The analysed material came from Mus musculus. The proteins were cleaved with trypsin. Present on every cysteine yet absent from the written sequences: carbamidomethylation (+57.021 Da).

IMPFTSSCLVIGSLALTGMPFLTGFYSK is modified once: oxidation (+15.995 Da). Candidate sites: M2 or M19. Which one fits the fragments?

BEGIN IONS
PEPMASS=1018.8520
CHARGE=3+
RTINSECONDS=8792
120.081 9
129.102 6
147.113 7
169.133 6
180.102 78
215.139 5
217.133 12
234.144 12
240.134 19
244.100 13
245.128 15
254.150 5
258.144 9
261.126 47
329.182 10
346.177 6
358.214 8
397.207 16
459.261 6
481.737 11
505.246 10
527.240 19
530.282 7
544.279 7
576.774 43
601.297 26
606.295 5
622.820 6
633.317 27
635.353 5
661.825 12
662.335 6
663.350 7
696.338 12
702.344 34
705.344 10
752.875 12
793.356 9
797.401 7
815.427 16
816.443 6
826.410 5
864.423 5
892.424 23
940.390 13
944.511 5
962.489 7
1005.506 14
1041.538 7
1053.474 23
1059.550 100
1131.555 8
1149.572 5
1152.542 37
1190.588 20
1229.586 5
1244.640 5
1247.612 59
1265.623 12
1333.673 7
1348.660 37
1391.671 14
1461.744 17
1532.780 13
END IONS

The observation of b2 at 261.126, b10 at 1152.542 and y11 at 1247.612 is consistent with M2 and inconsistent with M19. Site assignment: M2 (IM(ox)PFTSSCLVIGSLALTGMPFLTGFYSK).

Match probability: 0.99
Fragment annotation: 120.081 -> imm. F; 129.102 -> y1-H2O; 147.113 -> y1; 215.139 -> internal LT; 217.133 -> internal PF-CO; 234.144 -> y2; 240.134 -> internal IGS-H2O; 245.128 -> internal PF; 258.144 -> internal IGS; 261.126 -> b2; 329.182 -> internal GSLA; 346.177 -> internal PFT; 358.214 -> internal PFL; 397.207 -> y3; 459.261 -> internal PFLT; 505.246 -> b4; 530.282 -> y9++; 544.279 -> y4; 601.297 -> y5; 606.295 -> b5; 663.350 -> internal PFLTGF; 702.344 -> y6; 815.427 -> y7; 940.390 -> b8; 962.489 -> y8; 1041.538 -> y9-H2O; 1053.474 -> b9; 1059.550 -> y9; 1152.542 -> b10; 1190.588 -> y10; 1247.612 -> y11; 1265.623 -> b11; 1348.660 -> y12; 1391.671 -> b13-H2O; 1461.744 -> y13; 1532.780 -> y14